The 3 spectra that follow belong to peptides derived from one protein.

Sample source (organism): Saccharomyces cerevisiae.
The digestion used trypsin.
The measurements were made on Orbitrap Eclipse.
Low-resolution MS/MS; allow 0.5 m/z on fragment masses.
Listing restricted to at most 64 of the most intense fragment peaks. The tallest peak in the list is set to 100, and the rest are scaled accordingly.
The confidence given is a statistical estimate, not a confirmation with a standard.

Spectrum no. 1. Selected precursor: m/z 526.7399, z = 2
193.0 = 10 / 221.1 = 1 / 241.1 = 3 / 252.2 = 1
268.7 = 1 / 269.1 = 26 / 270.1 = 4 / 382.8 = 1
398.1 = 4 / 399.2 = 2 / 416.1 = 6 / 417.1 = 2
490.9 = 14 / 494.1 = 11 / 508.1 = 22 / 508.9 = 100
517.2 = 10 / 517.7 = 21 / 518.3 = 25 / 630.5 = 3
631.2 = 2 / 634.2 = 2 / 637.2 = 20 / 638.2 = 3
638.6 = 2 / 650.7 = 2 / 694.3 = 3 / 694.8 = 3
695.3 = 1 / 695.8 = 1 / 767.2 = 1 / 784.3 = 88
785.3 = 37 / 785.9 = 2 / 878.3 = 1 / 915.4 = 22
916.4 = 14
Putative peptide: HMFSFNNR (confidence 99%)
Fragment annotation: 241.1 a2; 269.1 b2; 398.1 b3-H2O; 416.1 b3; 417.1 b3 isotope; 517.7 parent-H2O^2+; 637.2 y5; 638.2 y5 isotope; 784.3 y6; 785.3 y6 isotope; 878.3 b7; 915.4 y7; 916.4 y7 isotope

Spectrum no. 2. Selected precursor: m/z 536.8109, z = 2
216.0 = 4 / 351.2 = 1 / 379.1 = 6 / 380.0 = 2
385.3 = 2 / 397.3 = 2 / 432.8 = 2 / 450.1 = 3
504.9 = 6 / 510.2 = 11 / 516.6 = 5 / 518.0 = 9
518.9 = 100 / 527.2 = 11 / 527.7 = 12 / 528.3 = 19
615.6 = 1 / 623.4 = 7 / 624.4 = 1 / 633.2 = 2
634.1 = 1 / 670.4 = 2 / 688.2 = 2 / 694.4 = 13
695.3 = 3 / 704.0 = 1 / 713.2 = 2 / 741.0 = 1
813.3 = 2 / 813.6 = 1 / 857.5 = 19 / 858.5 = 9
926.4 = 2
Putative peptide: TNYAIIHLK (confidence 99%)
Fragment annotation: 216.0 b2; 379.1 b3; 450.1 b4; 510.2 y4; 527.7 parent-H2O^2+; 623.4 y5; 624.4 y5 isotope; 694.4 y6; 695.3 y6 isotope; 857.5 y7; 858.5 y7 isotope

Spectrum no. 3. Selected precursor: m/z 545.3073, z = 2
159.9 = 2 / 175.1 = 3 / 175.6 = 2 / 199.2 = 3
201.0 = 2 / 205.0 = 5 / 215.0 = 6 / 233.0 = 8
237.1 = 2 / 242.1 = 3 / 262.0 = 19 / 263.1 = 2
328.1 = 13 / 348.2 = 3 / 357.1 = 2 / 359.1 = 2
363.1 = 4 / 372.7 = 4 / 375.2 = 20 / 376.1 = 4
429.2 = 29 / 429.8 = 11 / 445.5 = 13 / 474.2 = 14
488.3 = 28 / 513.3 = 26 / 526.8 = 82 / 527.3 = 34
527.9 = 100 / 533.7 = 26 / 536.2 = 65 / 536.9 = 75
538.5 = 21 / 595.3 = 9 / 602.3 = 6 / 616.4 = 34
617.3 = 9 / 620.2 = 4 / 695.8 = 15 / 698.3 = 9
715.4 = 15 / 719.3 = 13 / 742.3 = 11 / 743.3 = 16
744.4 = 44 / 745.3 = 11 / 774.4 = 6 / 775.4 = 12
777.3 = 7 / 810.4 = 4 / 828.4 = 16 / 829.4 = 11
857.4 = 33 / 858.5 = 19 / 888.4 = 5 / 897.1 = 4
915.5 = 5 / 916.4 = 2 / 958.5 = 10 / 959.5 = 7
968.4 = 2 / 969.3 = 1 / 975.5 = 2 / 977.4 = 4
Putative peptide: MTLQQIISR (confidence 99%)
Fragment annotation: 175.1 y1; 205.0 a2; 215.0 b2-H2O; 233.0 b2; 262.0 y2; 328.1 b3-H2O; 372.7 y6^2+; 375.2 y3; 376.1 y3 isotope; 429.2 y7^2+; 474.2 b4; 488.3 y4; 536.2 parent-H2O^2+; 602.3 b5; 616.4 y5; 617.3 y5 isotope; 698.3 b6-NH3; 715.4 b6; 744.4 y6; 745.3 y6 isotope; 810.4 b7-H2O; 828.4 b7; 829.4 b7 isotope; 857.4 y7; 858.5 y7 isotope; 915.5 b8; 916.4 b8 isotope; 958.5 y8; 959.5 y8 isotope

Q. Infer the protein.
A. General transcription and DNA repair factor IIH subunit TFB1 (TFB1, P32776).

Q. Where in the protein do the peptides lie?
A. HMFSFNNR (87-94), MTLQQIISR (102-110), TNYAIIHLK (430-438).

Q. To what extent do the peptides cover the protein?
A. Together they cover 26 out of 642 residues (4%).